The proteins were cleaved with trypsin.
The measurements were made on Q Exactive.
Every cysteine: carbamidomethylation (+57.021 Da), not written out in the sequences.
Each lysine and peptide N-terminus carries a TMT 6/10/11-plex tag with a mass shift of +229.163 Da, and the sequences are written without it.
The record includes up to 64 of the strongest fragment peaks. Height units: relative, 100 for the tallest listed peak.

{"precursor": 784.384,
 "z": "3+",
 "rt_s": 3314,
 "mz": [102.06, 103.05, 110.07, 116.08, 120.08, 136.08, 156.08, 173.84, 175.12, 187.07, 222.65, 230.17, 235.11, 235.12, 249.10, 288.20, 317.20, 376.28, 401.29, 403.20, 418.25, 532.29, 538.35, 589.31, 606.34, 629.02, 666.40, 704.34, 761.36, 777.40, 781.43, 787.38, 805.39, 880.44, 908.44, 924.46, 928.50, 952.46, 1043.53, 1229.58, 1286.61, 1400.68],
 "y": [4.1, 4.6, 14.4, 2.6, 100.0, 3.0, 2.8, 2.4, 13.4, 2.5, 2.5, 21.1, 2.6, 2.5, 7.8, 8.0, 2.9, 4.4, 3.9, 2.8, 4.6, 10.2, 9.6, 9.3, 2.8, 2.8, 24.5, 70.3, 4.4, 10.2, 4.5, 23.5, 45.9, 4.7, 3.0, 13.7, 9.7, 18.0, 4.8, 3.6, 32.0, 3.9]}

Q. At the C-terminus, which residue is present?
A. R, arginine.

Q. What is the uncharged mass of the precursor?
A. The neutral mass is 2350.130 Da, from (m/z − 1.00728) × 3.

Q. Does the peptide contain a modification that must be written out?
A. Modifications to report: none.

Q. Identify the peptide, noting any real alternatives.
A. STNGDTFLGGEDFDQHLLR
Probability: 0.99

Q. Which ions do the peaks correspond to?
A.
102.06 → Imm-E
110.07 → Imm-H
120.08 → Imm-F
175.12 → y(1)
187.07 → int. GE
230.17 → whole tag
288.20 → y(2)
317.20 → b(1)
401.29 → y(3)
418.25 → b(2)
532.29 → b(3)
538.35 → y(4)
589.31 → b(4)
666.40 → y(5)
704.34 → b(5)
777.40 → a(6)
781.43 → y(6)
787.38 → b(6)-H2O
805.39 → b(6)
924.46 → a(7)
928.50 → y(7)
952.46 → b(7)
1043.53 → y(8)
1229.58 → y(10)
1286.61 → y(11)

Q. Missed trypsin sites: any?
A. Count: 0.

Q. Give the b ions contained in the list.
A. b1, b2, b3, b4, b5, b6 and b7.

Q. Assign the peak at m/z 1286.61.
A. It is y(11) at m/z 1286.61: the last 11 residues (GGEDFDQHLLR), charge 1+.

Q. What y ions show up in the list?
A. y1, y2, y3, y4, y5, y6, y7, y8, y10 and y11.